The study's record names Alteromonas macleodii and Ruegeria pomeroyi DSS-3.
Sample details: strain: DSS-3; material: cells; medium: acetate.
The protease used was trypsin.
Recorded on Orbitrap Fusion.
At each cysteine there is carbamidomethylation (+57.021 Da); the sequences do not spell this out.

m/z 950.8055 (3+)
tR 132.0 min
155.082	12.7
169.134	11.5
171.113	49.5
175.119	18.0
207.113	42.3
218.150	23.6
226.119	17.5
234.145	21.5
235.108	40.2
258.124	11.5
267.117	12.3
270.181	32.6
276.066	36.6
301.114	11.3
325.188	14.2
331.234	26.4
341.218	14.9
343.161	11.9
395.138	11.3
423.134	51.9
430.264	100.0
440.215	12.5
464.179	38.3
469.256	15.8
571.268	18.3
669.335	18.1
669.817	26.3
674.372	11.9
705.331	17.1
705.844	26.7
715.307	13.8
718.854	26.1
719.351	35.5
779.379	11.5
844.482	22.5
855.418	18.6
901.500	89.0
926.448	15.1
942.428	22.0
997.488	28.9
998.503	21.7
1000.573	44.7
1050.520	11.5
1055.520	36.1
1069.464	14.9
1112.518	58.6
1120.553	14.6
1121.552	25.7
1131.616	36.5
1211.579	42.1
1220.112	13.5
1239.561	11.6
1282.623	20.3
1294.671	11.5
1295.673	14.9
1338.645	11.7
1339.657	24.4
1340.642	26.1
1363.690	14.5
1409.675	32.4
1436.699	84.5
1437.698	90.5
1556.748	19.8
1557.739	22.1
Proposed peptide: AVVAGEYDHLPEGAFYMVGGIDEVIAK (99%)
Molecular formula: C130H196N30O40S; Explained intensity: 36%; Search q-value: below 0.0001; Protein: ATP synthase subunit beta (atpD, Q5LNP1); Protein positions: 439-465; Organism: Ruegeria pomeroyi; Precursor neutral mass: 2849.395 Da
Peak annotations:
b2: 171.113
y2: 218.150
b3: 270.181
y3: 331.234
b4: 341.218
int GGID: 343.161
b13^2+: 669.817
y6: 674.372
b14^2+: 705.331
y8: 844.482
y9: 901.500
b9: 942.428
y10: 1000.573
b10: 1055.520
y11: 1131.616
y24-17^2+: 1282.623
y12: 1294.671
y12 isotope: 1295.673
b13: 1338.645
y25^2+: 1340.642
b14: 1409.675
b15: 1556.748
b15 isotope: 1557.739
Likely co-fragmented peptide: YANDPGAVDAAWAEFFR/2 at m/z 950.43, with y1 175.119, b2 235.108, b4 464.179, y3 469.256, y5 669.335, y6 855.418, y7 926.448, y8 997.488, y9 1112.518, y10 1211.579, y13 1436.699